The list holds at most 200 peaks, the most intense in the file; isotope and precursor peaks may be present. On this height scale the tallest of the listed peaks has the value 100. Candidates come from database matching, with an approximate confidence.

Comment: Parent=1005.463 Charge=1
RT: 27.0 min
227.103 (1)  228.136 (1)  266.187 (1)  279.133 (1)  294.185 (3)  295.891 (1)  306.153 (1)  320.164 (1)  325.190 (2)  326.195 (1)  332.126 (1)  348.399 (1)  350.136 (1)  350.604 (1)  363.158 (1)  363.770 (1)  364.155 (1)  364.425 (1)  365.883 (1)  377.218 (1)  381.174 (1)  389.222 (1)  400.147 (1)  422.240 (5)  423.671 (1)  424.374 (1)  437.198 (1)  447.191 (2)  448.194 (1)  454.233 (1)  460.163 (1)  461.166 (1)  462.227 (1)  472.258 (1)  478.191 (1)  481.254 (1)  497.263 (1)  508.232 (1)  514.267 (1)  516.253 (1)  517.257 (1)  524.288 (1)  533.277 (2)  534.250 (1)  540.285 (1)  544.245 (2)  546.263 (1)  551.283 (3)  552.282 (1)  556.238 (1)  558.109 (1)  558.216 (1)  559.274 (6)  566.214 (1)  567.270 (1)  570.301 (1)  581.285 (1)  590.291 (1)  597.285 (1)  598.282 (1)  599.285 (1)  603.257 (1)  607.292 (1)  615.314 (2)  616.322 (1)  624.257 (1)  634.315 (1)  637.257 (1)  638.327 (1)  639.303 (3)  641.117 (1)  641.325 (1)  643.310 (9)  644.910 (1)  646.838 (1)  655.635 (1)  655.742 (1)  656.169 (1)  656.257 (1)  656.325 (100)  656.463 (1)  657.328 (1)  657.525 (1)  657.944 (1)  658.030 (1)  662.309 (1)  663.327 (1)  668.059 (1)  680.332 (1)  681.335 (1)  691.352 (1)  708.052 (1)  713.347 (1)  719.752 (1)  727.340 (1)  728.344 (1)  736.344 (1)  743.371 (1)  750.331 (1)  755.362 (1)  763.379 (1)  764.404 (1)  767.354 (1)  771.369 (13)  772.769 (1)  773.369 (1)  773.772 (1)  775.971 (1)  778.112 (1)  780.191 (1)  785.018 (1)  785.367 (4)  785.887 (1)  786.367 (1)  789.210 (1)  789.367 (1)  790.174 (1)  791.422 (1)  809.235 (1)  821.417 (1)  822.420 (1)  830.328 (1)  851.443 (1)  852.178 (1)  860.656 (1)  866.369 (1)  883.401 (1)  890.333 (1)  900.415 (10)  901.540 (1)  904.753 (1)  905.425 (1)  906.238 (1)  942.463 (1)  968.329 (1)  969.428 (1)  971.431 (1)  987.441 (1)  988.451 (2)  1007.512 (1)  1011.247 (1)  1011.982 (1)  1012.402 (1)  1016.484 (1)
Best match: GYEPPVQES
Estimated confidence: 0.99
Molecular formula: C44H64N10O17; Explained intensity: 82%; Bond coverage: 7 of 8; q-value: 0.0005; Species: Homo sapiens; Measured neutral mass: 1004.456 Da
Fragment matches:
656.325,y6
771.369,b7
900.415,b8
643.310,b6
559.274,y5
422.240,int PPVQ
785.367,y7
551.283,int PPVQE
639.303,y6-NH3
294.185,int PPV
615.314,a6
544.245,b5
325.190,int PVQ
447.191,b4
786.367,y7+i
743.371,a7
657.328,y6+i
363.158,y3
350.136,b3
616.322,a6+i
462.227,y4
454.233,int PVQE
228.136,int VQ
987.441,precursor-H2O
883.401,b8-NH3
227.103,int EP
638.327,y6-H2O
767.354,y7-H2O
326.195,int PVQ+i
516.253,a5
552.282,int PPVQE+i
364.155,y3+i

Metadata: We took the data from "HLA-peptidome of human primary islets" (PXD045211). Organism(s): Homo sapiens. Recorded for this sample: material: pancreatic islets; clinical group: non-diabetic donor; treatment: none (untreated); extract: HLA class I-bound peptides (W6/32 immunoprecipitation). These peptides were analyzed without prior protease digestion. Spectra from timsTOF SCP.